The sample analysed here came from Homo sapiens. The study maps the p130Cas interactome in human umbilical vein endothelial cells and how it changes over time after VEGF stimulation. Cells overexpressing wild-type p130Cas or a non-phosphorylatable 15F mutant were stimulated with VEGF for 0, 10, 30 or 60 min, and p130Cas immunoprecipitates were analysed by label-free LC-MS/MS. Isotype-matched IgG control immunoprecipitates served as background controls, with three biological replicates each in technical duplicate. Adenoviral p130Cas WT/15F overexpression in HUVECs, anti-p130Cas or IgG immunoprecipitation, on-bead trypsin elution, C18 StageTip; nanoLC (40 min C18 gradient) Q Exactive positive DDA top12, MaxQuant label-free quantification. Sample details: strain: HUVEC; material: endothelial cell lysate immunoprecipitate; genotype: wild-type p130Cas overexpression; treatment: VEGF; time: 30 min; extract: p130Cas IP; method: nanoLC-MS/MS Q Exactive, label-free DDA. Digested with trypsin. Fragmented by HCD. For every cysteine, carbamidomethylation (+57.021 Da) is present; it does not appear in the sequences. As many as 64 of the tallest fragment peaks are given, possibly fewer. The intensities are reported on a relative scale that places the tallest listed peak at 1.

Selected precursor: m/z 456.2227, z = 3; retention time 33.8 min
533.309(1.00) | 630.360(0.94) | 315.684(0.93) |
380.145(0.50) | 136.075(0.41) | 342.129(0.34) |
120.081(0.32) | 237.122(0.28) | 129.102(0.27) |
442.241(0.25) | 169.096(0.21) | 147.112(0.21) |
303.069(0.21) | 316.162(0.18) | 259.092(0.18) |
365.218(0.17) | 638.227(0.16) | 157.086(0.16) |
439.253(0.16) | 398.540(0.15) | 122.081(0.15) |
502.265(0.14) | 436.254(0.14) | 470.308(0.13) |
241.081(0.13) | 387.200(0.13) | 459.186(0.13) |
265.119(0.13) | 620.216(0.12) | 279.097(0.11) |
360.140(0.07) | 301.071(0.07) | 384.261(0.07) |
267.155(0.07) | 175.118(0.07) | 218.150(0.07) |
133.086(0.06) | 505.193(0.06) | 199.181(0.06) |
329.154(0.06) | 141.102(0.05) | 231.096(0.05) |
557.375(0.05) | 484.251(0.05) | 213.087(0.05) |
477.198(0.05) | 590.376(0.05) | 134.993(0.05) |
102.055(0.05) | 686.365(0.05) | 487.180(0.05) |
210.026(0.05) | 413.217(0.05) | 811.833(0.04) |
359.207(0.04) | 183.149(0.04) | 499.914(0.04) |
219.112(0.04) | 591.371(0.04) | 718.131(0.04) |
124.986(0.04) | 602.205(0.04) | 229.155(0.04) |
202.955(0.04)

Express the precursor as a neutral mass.
By the relation M = (m/z − 1.00728) × 3, M is 1365.646 Da.

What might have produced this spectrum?
EETYDVPPAFAK (secure)

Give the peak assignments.
533.309 -> y_5+, 630.360 -> y_6+, 315.684 -> y_6++, 380.145 -> int. TYD, 136.075 -> Y immonium, 342.129 -> b_3-H2O+, 120.081 -> F immonium, 237.122 -> int. TY-CO, 129.102 -> y_1-H2O+, 169.096 -> int. PA, 147.112 -> y_1+, 259.092 -> b_2+, 365.218 -> y_3+, 638.227 -> b_5+, 436.254 -> y_4+, 241.081 -> b_2-H2O+, 387.200 -> int. PAFA, 265.119 -> int. TY, 620.216 -> b_5-H2O+, 279.097 -> int. YD, 360.140 -> b_3+, 267.155 -> y_5++, 218.150 -> y_2+, 505.193 -> b_4-H2O+, 141.102 -> int. PA-CO, 231.096 -> a_2+, 102.055 -> a_1+, 413.217 -> int. PPAF, 219.112 -> int. AF

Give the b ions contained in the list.
b2, b3 and b5.

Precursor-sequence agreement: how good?
That is an error of +0.7 ppm, since the calculated m/z is 456.2224.

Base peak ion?
You are looking at y_5+ at m/z 533.309, which corresponds to the last 5 residues (PAFAK), charge 1+.